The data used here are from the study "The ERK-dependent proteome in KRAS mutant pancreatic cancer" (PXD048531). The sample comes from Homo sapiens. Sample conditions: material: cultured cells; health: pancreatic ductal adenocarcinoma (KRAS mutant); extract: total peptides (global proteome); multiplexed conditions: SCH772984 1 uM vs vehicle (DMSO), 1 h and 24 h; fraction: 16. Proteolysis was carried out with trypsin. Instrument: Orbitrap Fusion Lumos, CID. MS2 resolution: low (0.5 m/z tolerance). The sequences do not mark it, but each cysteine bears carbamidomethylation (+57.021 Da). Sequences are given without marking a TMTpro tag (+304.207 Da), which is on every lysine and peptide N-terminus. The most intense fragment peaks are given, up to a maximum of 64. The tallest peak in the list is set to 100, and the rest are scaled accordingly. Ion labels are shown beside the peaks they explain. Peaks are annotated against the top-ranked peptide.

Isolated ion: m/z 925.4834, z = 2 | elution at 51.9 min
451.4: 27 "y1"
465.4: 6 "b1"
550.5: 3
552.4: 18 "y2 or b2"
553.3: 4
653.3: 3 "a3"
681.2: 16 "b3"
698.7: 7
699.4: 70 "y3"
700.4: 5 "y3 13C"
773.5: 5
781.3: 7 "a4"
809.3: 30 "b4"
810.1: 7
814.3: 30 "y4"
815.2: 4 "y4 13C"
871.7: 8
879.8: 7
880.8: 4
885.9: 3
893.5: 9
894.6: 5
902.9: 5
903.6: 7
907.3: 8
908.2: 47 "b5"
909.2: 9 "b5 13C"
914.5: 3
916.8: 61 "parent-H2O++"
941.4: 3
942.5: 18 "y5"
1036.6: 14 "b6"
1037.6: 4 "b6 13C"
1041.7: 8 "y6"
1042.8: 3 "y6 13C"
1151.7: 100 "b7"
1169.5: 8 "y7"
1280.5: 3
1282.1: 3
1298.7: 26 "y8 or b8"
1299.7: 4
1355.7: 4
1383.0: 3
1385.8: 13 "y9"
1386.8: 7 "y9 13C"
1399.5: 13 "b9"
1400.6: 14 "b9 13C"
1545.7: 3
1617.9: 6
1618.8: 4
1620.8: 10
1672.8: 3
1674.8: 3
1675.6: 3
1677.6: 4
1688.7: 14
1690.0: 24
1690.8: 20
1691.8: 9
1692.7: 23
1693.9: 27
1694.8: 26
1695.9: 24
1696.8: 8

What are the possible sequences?
CSEQVQDFTK 0.99

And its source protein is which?
COX assembly mitochondrial protein homolog (CMC1, Q7Z7K0), residues 31 to 40.

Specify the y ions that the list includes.
y1, y3, y4, y5, y6, y7 and y9.